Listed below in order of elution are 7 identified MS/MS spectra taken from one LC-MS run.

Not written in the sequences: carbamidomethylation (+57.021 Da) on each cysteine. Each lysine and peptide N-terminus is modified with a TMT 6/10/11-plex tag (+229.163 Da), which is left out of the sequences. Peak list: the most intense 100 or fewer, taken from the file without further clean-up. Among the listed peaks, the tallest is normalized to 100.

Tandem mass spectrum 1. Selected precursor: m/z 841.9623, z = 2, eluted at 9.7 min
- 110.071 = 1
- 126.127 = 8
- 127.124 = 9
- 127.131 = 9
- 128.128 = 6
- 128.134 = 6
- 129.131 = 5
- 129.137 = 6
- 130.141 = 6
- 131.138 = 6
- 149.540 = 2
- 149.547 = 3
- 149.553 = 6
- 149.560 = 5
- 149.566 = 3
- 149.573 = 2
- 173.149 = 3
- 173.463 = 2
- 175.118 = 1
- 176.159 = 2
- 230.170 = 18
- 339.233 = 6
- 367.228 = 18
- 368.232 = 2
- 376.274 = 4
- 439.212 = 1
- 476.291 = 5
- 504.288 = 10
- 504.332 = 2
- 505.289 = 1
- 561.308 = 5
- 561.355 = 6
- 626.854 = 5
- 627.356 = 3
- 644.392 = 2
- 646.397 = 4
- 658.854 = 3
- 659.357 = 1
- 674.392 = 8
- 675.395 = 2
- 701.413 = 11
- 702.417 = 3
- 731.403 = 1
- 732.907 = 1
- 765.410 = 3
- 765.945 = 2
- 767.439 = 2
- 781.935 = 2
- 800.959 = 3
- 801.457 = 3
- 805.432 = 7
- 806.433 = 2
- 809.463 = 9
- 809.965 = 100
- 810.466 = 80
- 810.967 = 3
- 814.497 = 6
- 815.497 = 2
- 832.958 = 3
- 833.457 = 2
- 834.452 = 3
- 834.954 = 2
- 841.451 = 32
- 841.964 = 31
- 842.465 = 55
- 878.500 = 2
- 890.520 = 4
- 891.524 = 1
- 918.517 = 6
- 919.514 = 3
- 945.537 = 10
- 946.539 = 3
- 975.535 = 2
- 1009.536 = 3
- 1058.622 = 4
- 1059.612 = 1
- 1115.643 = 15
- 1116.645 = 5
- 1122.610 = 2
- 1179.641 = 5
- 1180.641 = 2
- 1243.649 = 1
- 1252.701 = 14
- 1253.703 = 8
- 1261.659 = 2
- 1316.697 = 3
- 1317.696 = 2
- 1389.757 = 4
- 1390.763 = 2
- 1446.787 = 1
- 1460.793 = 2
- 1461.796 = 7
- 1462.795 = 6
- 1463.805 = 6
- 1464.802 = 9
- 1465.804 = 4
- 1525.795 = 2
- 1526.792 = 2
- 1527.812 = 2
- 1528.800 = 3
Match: HHGIMIGM(ox)GQK
Conf.: almost certain
Modifications: oxidation on M8; Backbone bonds with an ion: 10 of 10
Peak labels: 110.071: immonium H, 126.127: reporter, 127.124: reporter, 127.131: reporter, 128.128: reporter, 128.134: reporter, 129.131: reporter, 129.137: reporter, 130.141: reporter, 131.138: reporter, 230.170: cleaved tag, 339.233: a1, 367.228: b1, 368.232: b1 isotope, 376.274: y1, 439.212: int HGIM, 476.291: a2, 504.288: b2, 504.332: y2, 505.289: b2 isotope, 561.308: b3, 561.355: y3, 626.854: y10-CH4SO++, 627.356: y10-CH4SO++ isotope, 644.392: y4-CH4SO, 646.397: a4, 658.854: y10++, 659.357: y10++ isotope, 674.392: b4, 675.395: b4 isotope, 701.413: y5-CH4SO, 702.417: y5-CH4SO isotope, 765.410: y5, 805.432: b5, 806.433: b5 isotope, 809.965: precursor-CH4SO++, 810.466: precursor-CH4SO++ isotope, 810.967: precursor-CH4SO++ 2nd isotope, 814.497: y6-CH4SO, 815.497: y6-CH4SO isotope, 832.958: precursor-H2O++, 833.457: precursor-H2O++ isotope, 841.964: precursor++, 842.465: precursor++ isotope, 878.500: y6, 890.520: a6, 891.524: a6 isotope, 918.517: b6, 919.514: b6 isotope, 945.537: y7-CH4SO, 946.539: y7-CH4SO isotope, 975.535: b7, 1009.536: y7, 1058.622: y8-CH4SO, 1115.643: y9-CH4SO, 1116.645: y9-CH4SO isotope, 1122.610: y8, 1179.641: y9, 1180.641: y9 isotope, 1243.649: b10-CH4SO, 1252.701: y10-CH4SO, 1253.703: y10-CH4SO isotope, 1316.697: y10, 1317.696: y10 isotope

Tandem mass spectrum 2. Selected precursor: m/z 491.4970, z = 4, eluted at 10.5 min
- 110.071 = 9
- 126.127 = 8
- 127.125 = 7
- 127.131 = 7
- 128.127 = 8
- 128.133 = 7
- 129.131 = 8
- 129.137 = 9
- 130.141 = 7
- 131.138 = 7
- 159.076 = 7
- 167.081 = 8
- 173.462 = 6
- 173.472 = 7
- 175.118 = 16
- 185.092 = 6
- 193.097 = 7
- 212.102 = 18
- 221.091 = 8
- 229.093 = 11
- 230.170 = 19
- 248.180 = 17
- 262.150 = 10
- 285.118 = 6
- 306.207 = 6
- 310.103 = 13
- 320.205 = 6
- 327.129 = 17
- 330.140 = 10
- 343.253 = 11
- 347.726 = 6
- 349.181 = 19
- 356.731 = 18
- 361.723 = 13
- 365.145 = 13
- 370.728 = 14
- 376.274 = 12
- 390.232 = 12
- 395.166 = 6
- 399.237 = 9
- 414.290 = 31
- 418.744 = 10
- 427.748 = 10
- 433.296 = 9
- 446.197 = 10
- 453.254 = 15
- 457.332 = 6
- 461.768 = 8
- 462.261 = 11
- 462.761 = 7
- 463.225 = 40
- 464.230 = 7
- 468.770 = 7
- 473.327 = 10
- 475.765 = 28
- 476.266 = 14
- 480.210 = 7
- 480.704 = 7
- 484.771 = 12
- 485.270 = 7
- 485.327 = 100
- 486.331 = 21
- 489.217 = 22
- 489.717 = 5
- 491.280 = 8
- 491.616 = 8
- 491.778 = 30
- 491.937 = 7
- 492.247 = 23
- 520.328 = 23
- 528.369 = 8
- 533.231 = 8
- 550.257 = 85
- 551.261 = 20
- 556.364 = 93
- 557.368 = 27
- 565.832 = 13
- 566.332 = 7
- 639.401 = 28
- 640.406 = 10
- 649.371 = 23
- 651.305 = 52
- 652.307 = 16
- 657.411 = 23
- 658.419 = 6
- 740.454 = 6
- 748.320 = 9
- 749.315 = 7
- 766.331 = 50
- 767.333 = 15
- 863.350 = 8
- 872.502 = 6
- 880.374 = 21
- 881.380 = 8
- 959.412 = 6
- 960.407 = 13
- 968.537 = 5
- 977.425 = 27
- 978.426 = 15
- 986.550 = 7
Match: IAAATTGGNPNDTSNSSR
Conf.: almost certain
Modifications: only the fixed ones; Backbone bonds with an ion: 15 of 17
Peak labels: 126.127: reporter, 127.125: reporter, 127.131: reporter, 128.127: reporter, 128.133: reporter, 129.131: reporter, 129.137: reporter, 130.141: reporter, 131.138: reporter, 159.076: int TG, 175.118: y1, 212.102: int NP, 229.093: int GGN, 230.170: cleaved tag, 262.150: y2, 327.129: int PND, 330.140: int TGGN, 343.253: b1, 349.181: y3, 414.290: b2, 446.197: y4-NH3, 457.332: a3, 463.225: y4, 464.230: y4 isotope, 480.210: y9-H2O++, 480.704: y9-NH3++, 485.327: b3, 486.331: b3 isotope, 489.217: y9++, 489.717: y9++ isotope, 528.369: a4, 533.231: y5-NH3, 550.257: y5, 551.261: y5 isotope, 556.364: b4, 557.368: b4 isotope, 639.401: b5-H2O, 640.406: b5-H2O isotope, 651.305: y6, 652.307: y6 isotope, 657.411: b5, 658.419: b5 isotope, 740.454: b6-H2O, 748.320: y7-H2O, 766.331: y7, 767.333: y7 isotope, 863.350: y8-NH3, 872.502: b8, 880.374: y8, 881.380: y8 isotope, 959.412: y9-H2O, 960.407: y9-NH3, 968.537: b9-H2O, 977.425: y9, 978.426: y9 isotope, 986.550: b9

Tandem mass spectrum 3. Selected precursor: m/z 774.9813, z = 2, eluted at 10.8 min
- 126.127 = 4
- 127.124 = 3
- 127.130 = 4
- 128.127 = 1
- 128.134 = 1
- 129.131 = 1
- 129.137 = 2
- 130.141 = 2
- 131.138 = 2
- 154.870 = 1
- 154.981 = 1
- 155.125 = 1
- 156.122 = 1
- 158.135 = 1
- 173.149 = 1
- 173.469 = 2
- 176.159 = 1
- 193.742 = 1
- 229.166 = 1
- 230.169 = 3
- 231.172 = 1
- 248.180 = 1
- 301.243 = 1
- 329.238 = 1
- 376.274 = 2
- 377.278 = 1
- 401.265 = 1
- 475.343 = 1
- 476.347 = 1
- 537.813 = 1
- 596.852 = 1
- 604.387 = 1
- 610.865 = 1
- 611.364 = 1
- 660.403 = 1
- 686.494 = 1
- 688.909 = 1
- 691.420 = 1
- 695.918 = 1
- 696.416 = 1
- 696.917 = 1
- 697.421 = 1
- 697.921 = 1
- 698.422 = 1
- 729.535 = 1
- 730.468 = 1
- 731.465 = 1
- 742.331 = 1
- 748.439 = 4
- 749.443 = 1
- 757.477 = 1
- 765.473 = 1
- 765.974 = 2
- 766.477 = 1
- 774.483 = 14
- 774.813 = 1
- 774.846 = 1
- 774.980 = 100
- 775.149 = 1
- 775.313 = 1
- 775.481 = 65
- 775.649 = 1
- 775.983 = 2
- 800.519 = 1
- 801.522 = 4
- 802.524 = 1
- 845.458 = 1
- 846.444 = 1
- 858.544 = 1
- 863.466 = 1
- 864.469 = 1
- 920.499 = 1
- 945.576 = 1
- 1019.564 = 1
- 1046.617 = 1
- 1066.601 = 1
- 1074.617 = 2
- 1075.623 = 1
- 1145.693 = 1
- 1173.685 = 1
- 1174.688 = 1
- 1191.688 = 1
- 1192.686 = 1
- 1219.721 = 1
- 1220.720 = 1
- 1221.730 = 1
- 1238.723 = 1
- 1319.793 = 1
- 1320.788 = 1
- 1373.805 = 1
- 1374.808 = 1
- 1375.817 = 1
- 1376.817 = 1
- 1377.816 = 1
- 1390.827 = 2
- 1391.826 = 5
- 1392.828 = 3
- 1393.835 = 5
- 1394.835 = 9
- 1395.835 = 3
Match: VKDGSEVK
Conf.: almost certain
Modifications: only the fixed ones; Backbone bonds with an ion: 7 of 7
Peak labels: 126.127: reporter, 127.124: reporter, 127.130: reporter, 128.127: reporter, 128.134: reporter, 129.131: reporter, 129.137: reporter, 130.141: reporter, 131.138: reporter, 230.169: cleaved tag, 231.172: cleaved tag isotope, 301.243: a1, 329.238: b1, 376.274: y1, 377.278: y1 isotope, 475.343: y2, 476.347: y2 isotope, 537.813: b6++, 604.387: y3, 610.865: y7++, 611.364: y7++ isotope, 686.494: b2, 691.420: y4, 748.439: y5, 749.443: y5 isotope, 765.974: precursor-H2O++, 766.477: precursor-H2O++ isotope, 774.980: precursor++, 775.481: precursor++ isotope, 775.983: precursor++ 2nd isotope, 801.522: b3, 802.524: b3 isotope, 845.458: y6-H2O, 846.444: y6-NH3, 858.544: b4, 863.466: y6, 864.469: y6 isotope, 945.576: b5, 1046.617: a6, 1074.617: b6, 1075.623: b6 isotope, 1145.693: a7, 1173.685: b7, 1174.688: b7 isotope, 1220.720: y7, 1221.730: y7 isotope

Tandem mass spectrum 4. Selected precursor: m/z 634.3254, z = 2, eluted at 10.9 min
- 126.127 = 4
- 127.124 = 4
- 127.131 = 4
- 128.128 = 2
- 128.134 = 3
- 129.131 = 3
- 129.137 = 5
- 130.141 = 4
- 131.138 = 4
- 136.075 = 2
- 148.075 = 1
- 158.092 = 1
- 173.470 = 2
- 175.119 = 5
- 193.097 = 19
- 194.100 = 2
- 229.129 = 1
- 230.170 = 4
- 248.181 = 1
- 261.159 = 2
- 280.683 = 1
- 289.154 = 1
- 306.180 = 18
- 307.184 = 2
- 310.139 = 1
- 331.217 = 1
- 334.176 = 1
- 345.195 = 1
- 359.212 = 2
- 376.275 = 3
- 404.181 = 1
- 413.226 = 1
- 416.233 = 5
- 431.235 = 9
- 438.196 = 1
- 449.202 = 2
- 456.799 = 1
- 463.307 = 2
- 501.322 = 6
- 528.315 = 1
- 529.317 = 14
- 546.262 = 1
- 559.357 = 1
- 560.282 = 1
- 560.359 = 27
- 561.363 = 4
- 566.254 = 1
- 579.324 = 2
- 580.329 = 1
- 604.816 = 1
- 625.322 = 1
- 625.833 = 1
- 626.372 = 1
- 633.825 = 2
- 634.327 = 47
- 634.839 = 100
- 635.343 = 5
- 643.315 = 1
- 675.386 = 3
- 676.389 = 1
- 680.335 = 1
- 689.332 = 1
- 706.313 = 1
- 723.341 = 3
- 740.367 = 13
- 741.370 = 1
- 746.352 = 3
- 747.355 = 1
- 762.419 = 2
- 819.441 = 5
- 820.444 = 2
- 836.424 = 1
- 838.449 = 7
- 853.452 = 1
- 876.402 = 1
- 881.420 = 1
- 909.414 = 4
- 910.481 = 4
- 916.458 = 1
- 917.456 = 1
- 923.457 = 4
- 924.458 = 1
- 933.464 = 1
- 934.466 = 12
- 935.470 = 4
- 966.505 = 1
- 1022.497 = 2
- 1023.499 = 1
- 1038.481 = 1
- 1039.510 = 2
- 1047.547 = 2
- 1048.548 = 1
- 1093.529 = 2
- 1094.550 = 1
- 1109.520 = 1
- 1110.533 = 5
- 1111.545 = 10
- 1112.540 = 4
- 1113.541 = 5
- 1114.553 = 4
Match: DSQEGYIAR
Conf.: highly likely
Modifications: only the fixed ones; Backbone bonds with an ion: 8 of 8
Peak labels: 126.127: reporter, 127.124: reporter, 127.131: reporter, 128.128: reporter, 128.134: reporter, 129.131: reporter, 129.137: reporter, 130.141: reporter, 131.138: reporter, 136.075: immonium Y, 158.092: y1-NH3, 175.119: y1, 229.129: y2-NH3, 230.170: cleaved tag, 345.195: b1, 560.282: b3, 579.324: y5, 580.329: y5 isotope, 625.322: precursor-H2O++, 634.327: precursor++, 689.332: b4, 746.352: b5, 747.355: b5 isotope, 836.424: y7, 881.420: a6, 909.414: b6, 923.457: y8, 924.458: y8 isotope, 1022.497: b7, 1023.499: b7 isotope, 1093.529: b8
Probable co-eluting peptide: EGIPPDQQR, 2+, precursor 634.84. Ions: 416.233: b2, 431.235: y3, 529.317: b3, 546.262: y4, 626.372: b4, 643.315: y5, 740.367: y6, 838.449: b6, 853.452: y7, 966.505: b7

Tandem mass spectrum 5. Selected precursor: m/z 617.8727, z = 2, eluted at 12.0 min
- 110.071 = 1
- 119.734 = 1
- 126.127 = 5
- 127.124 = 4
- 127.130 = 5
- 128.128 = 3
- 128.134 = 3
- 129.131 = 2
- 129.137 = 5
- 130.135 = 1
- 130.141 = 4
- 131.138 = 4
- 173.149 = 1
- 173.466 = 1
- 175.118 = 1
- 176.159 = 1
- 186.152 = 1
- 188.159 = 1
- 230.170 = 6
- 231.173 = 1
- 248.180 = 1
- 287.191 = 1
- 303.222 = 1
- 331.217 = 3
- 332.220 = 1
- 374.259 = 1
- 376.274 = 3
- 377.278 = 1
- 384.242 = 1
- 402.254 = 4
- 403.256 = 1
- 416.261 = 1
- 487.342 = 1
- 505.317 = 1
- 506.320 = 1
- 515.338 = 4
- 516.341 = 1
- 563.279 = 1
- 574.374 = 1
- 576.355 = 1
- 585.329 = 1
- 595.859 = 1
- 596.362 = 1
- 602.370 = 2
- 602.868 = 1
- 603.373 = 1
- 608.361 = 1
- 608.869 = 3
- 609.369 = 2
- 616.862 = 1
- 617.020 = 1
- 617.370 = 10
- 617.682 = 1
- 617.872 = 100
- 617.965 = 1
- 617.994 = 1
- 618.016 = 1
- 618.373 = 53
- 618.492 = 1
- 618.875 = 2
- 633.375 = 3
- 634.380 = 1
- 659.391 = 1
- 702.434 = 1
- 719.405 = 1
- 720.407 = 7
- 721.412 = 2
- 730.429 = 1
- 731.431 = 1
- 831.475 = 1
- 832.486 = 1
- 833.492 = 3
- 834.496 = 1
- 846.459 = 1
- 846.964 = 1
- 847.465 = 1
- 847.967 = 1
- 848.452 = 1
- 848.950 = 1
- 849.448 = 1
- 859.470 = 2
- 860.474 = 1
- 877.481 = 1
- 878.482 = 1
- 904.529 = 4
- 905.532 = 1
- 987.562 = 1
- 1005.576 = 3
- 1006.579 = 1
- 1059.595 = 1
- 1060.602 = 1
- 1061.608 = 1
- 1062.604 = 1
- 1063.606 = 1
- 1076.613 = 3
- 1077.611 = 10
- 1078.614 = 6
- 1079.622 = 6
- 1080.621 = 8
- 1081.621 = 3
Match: TAISGAEK
Conf.: almost certain
Modifications: only the fixed ones; Backbone bonds with an ion: 7 of 7
Peak labels: 126.127: reporter, 127.124: reporter, 127.130: reporter, 128.128: reporter, 128.134: reporter, 129.131: reporter, 129.137: reporter, 130.135: reporter, 130.141: reporter, 131.138: reporter, 230.170: cleaved tag, 231.173: cleaved tag isotope, 303.222: a1, 331.217: b1, 332.220: b1 isotope, 374.259: a2, 376.274: y1, 377.278: y1 isotope, 384.242: b2-H2O, 402.254: b2, 403.256: b2 isotope, 487.342: a3, 505.317: y2, 506.320: y2 isotope, 515.338: b3, 516.341: b3 isotope, 574.374: a4, 576.355: y3, 602.370: b4, 603.373: b4 isotope, 608.869: precursor-H2O++, 609.369: precursor-H2O++ isotope, 617.872: precursor++, 633.375: y4, 634.380: y4 isotope, 659.391: b5, 702.434: a6, 720.407: y5, 721.412: y5 isotope, 730.429: b6, 731.431: b6 isotope, 831.475: a7, 832.486: a7 isotope, 833.492: y6, 834.496: y6 isotope, 859.470: b7, 860.474: b7 isotope, 904.529: y7, 905.532: y7 isotope

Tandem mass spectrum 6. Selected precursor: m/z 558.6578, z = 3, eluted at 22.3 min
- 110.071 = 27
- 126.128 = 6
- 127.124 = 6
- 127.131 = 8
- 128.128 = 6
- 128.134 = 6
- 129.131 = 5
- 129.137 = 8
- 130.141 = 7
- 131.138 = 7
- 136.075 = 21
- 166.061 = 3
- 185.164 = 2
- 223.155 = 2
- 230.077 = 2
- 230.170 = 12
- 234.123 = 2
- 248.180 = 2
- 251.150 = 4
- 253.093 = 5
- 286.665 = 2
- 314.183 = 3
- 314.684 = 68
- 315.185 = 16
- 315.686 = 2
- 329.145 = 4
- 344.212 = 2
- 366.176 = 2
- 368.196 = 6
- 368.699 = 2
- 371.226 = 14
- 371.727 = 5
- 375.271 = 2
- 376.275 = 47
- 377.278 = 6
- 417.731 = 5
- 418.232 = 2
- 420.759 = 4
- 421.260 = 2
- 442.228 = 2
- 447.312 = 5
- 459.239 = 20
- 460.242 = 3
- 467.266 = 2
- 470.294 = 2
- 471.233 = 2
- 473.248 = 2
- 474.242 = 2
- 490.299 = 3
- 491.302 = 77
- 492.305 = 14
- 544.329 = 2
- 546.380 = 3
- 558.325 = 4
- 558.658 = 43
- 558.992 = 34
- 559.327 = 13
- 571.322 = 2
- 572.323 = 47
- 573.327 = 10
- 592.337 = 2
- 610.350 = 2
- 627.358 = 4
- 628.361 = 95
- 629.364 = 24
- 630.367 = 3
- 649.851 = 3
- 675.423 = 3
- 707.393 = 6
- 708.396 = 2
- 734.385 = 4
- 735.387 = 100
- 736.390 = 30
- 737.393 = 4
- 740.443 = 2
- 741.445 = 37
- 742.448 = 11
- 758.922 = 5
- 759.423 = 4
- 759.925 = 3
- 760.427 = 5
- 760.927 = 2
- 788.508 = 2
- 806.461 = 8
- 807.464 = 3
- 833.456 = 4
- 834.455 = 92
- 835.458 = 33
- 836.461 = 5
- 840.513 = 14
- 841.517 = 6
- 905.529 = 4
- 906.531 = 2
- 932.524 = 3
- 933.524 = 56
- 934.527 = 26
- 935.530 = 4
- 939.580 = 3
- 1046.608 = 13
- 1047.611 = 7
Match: NDLYVVIHDK
Conf.: almost certain
Modifications: only the fixed ones; Backbone bonds with an ion: 9 of 9
Peak labels: 110.071: immonium H, 126.128: reporter, 127.124: reporter, 127.131: reporter, 128.128: reporter, 128.134: reporter, 129.131: reporter, 129.137: reporter, 130.141: reporter, 131.138: reporter, 136.075: immonium Y, 223.155: int IH-CO, 230.170: cleaved tag, 251.150: int IH, 253.093: int HD, 314.684: y3++, 315.185: y3++ isotope, 315.686: y3++ 2nd isotope, 344.212: b1, 366.176: int IHD, 371.226: y4++, 371.727: y4++ isotope, 376.275: y1, 377.278: y1 isotope, 420.759: y5++, 421.260: y5++ isotope, 459.239: b2, 460.242: b2 isotope, 470.294: y6++, 491.302: y2, 492.305: y2 isotope, 544.329: a3, 558.658: precursor+++, 558.992: precursor+++ isotope, 559.327: precursor+++ 2nd isotope, 572.323: b3, 573.327: b3 isotope, 592.337: b8++, 610.350: y3-H2O, 628.361: y3, 629.364: y3 isotope, 630.367: y3 2nd isotope, 649.851: b9++, 707.393: a4, 708.396: a4 isotope, 735.387: b4, 736.390: b4 isotope, 737.393: b4 2nd isotope, 741.445: y4, 742.448: y4 isotope, 806.461: a5, 807.464: a5 isotope, 834.455: b5, 835.458: b5 isotope, 836.461: b5 2nd isotope, 840.513: y5, 841.517: y5 isotope, 905.529: a6, 906.531: a6 isotope, 933.524: b6, 934.527: b6 isotope, 935.530: b6 2nd isotope, 939.580: y6, 1046.608: b7, 1047.611: b7 isotope

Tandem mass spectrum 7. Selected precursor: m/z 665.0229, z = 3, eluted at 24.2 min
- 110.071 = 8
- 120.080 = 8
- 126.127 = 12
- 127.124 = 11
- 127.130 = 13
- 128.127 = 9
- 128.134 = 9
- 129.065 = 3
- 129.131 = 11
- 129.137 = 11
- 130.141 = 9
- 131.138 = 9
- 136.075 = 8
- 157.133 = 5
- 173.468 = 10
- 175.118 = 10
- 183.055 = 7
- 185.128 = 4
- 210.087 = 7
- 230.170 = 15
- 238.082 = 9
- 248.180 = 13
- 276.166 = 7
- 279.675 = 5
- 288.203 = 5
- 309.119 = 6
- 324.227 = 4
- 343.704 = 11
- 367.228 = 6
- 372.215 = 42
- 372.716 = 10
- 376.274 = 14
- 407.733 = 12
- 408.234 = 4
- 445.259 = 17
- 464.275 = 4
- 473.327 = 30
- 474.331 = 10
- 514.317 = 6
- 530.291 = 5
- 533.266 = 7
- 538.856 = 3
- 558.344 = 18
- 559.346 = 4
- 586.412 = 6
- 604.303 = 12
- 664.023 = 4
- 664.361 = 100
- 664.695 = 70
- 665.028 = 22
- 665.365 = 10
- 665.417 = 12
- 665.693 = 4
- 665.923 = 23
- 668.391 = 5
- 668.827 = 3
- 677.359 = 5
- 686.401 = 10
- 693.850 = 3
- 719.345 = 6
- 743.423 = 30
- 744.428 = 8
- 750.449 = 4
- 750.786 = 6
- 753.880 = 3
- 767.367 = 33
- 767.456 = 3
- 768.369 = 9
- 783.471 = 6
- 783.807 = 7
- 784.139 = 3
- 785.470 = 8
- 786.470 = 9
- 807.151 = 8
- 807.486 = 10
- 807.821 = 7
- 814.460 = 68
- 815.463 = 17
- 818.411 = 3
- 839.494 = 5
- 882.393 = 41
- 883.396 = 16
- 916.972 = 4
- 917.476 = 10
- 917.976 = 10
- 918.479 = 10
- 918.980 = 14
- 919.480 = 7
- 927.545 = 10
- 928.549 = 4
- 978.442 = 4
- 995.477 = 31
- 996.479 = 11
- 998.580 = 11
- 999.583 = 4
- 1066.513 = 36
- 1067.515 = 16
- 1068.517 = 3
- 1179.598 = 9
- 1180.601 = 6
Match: SGALQGAIAIDYAQETR
Conf.: almost certain
Modifications: only the fixed ones; Backbone bonds with an ion: 13 of 16
Peak labels: 126.127: reporter, 127.124: reporter, 127.130: reporter, 128.127: reporter, 128.134: reporter, 129.065: int GA, 129.131: reporter, 129.137: reporter, 130.141: reporter, 131.138: reporter, 136.075: immonium Y, 157.133: int AL-CO, 175.118: y1, 185.128: int AL, 230.170: cleaved tag, 276.166: y2, 445.259: b3, 533.266: y4, 558.344: b4, 559.346: b4 isotope, 604.303: y5, 668.391: b5-H2O, 686.401: b5, 743.423: b6, 744.428: b6 isotope, 767.367: y6, 768.369: y6 isotope, 786.470: a7, 814.460: b7, 815.463: b7 isotope, 882.393: y7, 883.396: y7 isotope, 927.545: b8, 928.549: b8 isotope, 978.442: y8-NH3, 995.477: y8, 996.479: y8 isotope, 998.580: b9, 999.583: b9 isotope, 1066.513: y9, 1067.515: y9 isotope, 1068.517: y9 2nd isotope, 1179.598: y10, 1180.601: y10 isotope

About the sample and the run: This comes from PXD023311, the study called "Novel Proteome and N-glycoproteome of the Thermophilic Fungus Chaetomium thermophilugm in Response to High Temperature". Material from Thermochaetoides thermophila was analysed. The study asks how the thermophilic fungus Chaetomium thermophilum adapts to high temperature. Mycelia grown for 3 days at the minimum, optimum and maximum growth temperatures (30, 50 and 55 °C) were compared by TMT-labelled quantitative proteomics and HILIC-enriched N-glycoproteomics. Conditions of this sample: strain: CGMCC 3.17990; material: mycelium; medium: CCM medium; time: 3 days growth; temperature: 30, 50 and 55 °C mixed in one TMT set; fraction: 1. Proteolytic enzyme: trypsin. The spectra come from Q Exactive Plus, and fragmentation was by HCD.